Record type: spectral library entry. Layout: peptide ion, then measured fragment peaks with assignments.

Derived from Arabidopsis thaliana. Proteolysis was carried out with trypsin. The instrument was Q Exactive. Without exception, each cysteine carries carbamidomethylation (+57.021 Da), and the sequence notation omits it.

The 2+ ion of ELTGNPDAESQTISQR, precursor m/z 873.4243
126.055 5,
129.103 17,
130.087 4,
138.056 6,
147.114 7,
159.076 4 "int TG",
175.120 23 "y1",
199.072 4,
204.136 5,
209.140 6,
213.088 4 "int PD",
215.140 13 "a2",
225.124 5 "b2-18",
237.136 5,
243.136 6 "b2",
244.166 6,
273.120 18 "int TGN",
284.125 4 "int PDA",
326.173 13 "b3-18",
365.183 5,
383.192 6 "b4-18",
386.113 14,
390.212 26 "y3",
452.215 5,
470.224 6,
503.294 4 "y4",
515.248 4 "b5",
544.265 7,
556.302 5,
579.261 4,
588.788 5,
602.315 5,
604.340 8 "y5",
616.302 16 "y11^2+",
657.334 4,
697.321 14,
711.278 4,
732.393 4 "y6",
819.434 28 "y7",
827.440 6,
855.436 17,
865.364 6,
911.458 10,
948.478 21 "y8",
1019.516 35 "y9",
1105.509 7,
1134.535 12 "y10",
1187.595 7,
1231.595 100 "y11",
1345.630 5 "y12",
1402.639 15 "y13"
ID confidence: near certain

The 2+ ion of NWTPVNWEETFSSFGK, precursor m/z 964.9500
120.082 30 "imm. F",
129.103 26 "y1-18",
130.066 37,
136.077 7,
141.104 5,
142.062 5,
147.114 7 "y1",
159.093 22 "imm. W",
169.099 5,
169.135 30 "int PV-28",
172.074 5,
175.120 9,
183.114 6,
185.166 6,
197.130 8 "int PV",
201.125 9,
204.136 18 "y2",
212.103 7,
215.140 6,
262.151 5,
273.139 42 "a2",
284.105 68 "b2-17",
301.131 100 "b2",
302.966 6,
311.171 23 "int PVN",
402.178 31 "b3",
472.249 7,
525.270 8 "y5",
551.259 7,
672.336 16 "y6",
755.856 6 "y13-17^2+",
764.361 6 "y13^2+",
773.383 20 "y7",
779.367 8,
878.449 9,
902.429 24 "y8",
1031.469 26 "y9",
1103.553 7,
1217.540 19 "y10",
1331.613 35 "y11",
1332.591 7,
1430.654 7 "y12",
1527.716 65 "y13",
1628.749 19 "y14"
ID confidence: near certain